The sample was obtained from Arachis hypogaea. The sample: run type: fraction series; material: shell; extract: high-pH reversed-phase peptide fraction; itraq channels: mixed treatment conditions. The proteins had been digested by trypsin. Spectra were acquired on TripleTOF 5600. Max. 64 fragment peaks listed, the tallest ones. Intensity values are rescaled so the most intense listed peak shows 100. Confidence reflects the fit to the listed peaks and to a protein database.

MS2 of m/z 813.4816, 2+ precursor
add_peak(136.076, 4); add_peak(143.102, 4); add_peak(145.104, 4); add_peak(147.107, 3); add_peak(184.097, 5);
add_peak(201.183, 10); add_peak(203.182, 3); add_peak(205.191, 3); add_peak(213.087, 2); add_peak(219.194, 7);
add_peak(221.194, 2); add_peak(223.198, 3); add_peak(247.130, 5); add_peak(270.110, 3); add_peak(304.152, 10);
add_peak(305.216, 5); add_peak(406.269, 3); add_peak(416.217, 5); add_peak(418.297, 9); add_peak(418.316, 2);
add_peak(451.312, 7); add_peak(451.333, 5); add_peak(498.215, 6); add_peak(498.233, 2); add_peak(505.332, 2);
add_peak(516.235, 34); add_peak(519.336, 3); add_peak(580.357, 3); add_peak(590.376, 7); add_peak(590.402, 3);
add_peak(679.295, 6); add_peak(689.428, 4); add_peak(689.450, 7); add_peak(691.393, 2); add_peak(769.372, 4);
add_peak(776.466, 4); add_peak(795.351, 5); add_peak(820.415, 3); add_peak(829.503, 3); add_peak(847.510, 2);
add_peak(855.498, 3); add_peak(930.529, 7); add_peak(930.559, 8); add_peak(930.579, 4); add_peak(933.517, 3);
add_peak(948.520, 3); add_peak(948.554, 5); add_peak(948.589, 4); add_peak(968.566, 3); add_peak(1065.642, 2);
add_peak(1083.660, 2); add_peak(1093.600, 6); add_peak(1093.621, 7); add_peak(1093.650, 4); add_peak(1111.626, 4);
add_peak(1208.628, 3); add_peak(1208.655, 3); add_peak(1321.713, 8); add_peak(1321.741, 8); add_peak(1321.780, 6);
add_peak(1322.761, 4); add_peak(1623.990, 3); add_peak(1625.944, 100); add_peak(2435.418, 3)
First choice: (itraq8)-LSGEELLEK(itraq8) (prob. 0.90)
Mods: an iTRAQ 8-plex tag on the N-terminus and an iTRAQ 8-plex tag on K9
Molecular formula: C58[13C]14H124N16[15N]2O23
Precursor mass error: -0.7 ppm
Share of listed intensity explained: 32%
Bond coverage: 6 of 8
Measured neutral mass: 1624.949 Da
Order not fixed by the main ion series: G3-E4, E5-L6
Peak assignments: 418.297 = b1 | 451.312 = y1 | 505.332 = b2 | 580.357 = y2 | 691.393 = b4 | 933.517 = b6 | 1208.655 = y8 | 1625.944 = p